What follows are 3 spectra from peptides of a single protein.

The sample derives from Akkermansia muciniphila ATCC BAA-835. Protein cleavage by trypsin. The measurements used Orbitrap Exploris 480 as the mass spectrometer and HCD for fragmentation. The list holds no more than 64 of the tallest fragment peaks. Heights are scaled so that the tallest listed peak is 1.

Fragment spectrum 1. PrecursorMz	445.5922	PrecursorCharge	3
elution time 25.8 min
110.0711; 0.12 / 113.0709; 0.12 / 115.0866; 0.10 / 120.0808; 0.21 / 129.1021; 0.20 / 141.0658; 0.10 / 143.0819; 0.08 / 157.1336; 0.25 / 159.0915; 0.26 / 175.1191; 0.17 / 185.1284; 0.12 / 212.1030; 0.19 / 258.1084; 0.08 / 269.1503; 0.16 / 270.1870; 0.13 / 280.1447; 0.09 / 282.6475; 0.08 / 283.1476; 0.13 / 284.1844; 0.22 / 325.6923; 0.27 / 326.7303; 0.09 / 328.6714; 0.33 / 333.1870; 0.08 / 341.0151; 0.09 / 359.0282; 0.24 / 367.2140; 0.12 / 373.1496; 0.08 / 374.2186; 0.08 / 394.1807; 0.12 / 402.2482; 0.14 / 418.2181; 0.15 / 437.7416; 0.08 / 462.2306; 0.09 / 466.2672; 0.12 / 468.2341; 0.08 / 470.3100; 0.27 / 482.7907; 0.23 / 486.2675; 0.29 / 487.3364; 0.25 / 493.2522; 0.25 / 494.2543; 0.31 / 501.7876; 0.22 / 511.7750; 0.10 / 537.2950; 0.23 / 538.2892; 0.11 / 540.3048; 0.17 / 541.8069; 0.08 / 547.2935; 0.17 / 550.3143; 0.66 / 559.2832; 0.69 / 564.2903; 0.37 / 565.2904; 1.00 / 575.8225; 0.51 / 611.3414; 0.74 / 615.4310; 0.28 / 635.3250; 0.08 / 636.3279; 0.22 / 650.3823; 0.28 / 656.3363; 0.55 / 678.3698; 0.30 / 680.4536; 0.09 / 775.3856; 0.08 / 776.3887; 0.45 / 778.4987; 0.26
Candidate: LAADWYKALRK
Match confidence: 0.99
Peak annotations: y1-H2O (129.1021), a2 (157.1336), imm. W (159.0915), b2 (185.1284), internal-AAD (258.1084), internal-ADW (373.1496), y4-NH3 (470.3100), y7++ (482.7907), y4 (487.3364), y8++ (540.3048), y9++ (575.8225), y10++ (611.3414), y5 (615.4310), y6 (778.4987)

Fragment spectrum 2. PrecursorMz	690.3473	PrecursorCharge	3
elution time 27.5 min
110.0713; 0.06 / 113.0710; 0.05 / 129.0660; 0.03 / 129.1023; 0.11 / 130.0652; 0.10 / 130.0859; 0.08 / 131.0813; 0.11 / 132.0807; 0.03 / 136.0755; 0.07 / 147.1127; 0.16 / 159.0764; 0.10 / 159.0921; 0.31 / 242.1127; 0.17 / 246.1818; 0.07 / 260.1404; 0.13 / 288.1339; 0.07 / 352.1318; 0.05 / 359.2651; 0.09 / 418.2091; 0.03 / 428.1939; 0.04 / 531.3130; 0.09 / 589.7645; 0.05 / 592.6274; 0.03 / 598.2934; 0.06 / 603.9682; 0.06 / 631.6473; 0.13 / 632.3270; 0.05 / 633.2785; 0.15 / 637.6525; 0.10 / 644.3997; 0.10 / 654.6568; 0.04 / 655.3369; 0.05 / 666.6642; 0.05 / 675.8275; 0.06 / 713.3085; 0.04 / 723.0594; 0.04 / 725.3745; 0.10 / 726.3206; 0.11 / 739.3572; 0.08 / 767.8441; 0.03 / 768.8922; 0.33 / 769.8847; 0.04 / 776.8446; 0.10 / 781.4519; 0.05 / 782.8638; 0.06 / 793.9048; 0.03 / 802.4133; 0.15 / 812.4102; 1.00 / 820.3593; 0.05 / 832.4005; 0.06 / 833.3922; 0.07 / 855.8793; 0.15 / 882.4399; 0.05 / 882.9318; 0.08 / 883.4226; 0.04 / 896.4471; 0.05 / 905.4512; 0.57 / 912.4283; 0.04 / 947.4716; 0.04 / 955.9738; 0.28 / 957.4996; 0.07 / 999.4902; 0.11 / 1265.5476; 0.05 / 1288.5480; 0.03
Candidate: ASTWSSGERYYHLGDIVK
Match confidence: 0.90
Peak annotations: imm. H (110.0713), y1-H2O (129.1023), y1-NH3 (130.0859), a2 (131.0813), imm. Y (136.0755), y1 (147.1127), b2 (159.0764), imm. W (159.0921), b3-H2O (242.1127), y2 (246.1818), internal-TW-CO (260.1404), internal-TW (288.1339), y3 (359.2651), b4-H2O (428.1939), y5 (531.3130), y15+++ (603.9682), y16+++ (637.6525), y6 (644.3997), y17+++ (666.6642), b12++ (713.3085), y12++ (725.3745), y13++ (768.8922), y7 (781.4519), y14++ (812.4102), b15++ (855.8793), y15-H2O++ (896.4471), y15++ (905.4512), b16++ (912.4283), y16-NH3++ (947.4716), y16++ (955.9738), y17++ (999.4902), b11 (1288.5480)

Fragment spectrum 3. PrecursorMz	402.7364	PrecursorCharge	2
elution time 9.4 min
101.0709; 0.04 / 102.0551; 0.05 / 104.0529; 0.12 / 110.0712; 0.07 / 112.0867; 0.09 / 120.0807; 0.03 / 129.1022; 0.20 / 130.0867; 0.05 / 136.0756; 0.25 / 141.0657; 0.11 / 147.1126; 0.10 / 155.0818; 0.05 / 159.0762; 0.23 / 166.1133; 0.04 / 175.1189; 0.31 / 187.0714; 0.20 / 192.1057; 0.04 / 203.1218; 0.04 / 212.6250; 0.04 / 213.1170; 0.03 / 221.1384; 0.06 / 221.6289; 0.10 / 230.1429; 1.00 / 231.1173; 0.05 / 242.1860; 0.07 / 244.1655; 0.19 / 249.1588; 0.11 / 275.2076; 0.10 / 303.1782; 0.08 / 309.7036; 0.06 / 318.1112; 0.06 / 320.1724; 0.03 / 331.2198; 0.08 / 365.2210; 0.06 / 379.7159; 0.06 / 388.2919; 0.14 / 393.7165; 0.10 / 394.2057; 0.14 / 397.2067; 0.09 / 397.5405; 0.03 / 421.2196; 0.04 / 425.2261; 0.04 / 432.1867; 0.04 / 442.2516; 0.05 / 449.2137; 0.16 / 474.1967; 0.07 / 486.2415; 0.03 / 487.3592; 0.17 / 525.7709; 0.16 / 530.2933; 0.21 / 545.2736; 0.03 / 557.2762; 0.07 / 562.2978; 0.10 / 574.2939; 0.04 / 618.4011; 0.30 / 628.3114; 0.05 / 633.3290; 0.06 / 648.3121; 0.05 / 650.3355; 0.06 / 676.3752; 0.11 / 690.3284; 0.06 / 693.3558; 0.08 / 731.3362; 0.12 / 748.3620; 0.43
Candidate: GEMVLKK
Match confidence: 0.99
Peak annotations: imm. E (102.0551), imm. M (104.0529), y1-H2O (129.1022), y1-NH3 (130.0867), y1 (147.1126), a2 (159.0762), b2 (187.0714), y2 (275.2076), y5++ (309.7036), b3 (318.1112), y6-H2O++ (365.2210), y3 (388.2919), y4 (487.3592), y5 (618.4011)

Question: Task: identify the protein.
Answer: Alpha-N-acetylglucosaminidase (Amuc_1220, B2URG0).

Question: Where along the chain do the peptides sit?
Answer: LAADWYKALRK (283-293), ASTWSSGERYYHLGDIVK (508-525), GEMVLKK (843-849).

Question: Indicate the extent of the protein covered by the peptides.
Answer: The covered part amounts to 36 of 852 residues (4%).